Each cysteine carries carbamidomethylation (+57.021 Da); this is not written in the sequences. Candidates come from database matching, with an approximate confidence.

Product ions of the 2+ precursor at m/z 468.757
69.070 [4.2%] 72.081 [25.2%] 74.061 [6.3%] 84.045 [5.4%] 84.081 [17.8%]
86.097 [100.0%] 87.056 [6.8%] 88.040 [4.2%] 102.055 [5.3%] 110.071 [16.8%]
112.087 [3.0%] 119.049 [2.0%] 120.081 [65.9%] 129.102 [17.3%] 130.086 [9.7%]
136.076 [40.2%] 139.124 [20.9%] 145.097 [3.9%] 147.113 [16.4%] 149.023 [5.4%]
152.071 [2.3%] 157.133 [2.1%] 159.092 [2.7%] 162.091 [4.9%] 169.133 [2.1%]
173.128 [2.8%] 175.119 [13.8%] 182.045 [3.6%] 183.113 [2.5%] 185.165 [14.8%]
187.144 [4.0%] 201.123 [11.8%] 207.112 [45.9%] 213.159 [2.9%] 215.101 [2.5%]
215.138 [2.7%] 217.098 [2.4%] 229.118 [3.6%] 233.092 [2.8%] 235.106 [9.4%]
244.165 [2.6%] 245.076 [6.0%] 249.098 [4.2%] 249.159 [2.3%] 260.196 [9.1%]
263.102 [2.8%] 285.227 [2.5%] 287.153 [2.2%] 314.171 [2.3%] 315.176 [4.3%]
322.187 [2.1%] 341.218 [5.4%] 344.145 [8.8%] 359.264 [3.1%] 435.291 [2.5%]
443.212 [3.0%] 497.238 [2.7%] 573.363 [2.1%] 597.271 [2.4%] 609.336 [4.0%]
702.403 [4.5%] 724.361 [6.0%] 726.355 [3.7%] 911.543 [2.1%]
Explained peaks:
  147.113 y1
  260.196 y2
  359.264 y3
  573.363 y5
  702.403 y6
  235.106 b2
  129.102 y1-H2O
  130.086 y1-NH3
  217.098 b2-H2O
  207.112 a2
  185.165 VL-CO internal
  213.159 VL internal
  215.101 DV internal
  245.076 ED internal
  314.171 DVV internal
  344.145 EDV internal
  443.212 EDVV internal
  72.081 imm(V)
  84.045 imm(E-H2O)
  84.081 imm(K-NH3)
  86.097 imm(L/I)
  88.040 imm(D)
  102.055 imm(E)
  120.081 imm(F)
Putative IDs:
#1 SFEDVVLK (prob. 98%)
Theoretical neutral mass: 935.4964 Da; Intensity explained: 63%; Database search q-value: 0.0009; Protein: Vesicle-associated membrane protein 7 (IMP25, Q26586); Location: 24-31; Observed mass: 935.499 Da; Stretches of unproven order: S1-F2, D4-V5

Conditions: Sample: Schistosoma mansoni. Recorded for this sample: material: male posterior third (back end); time: adult, 45 days after mouse infection; sex: male. Digestion of the proteins employed trypsin.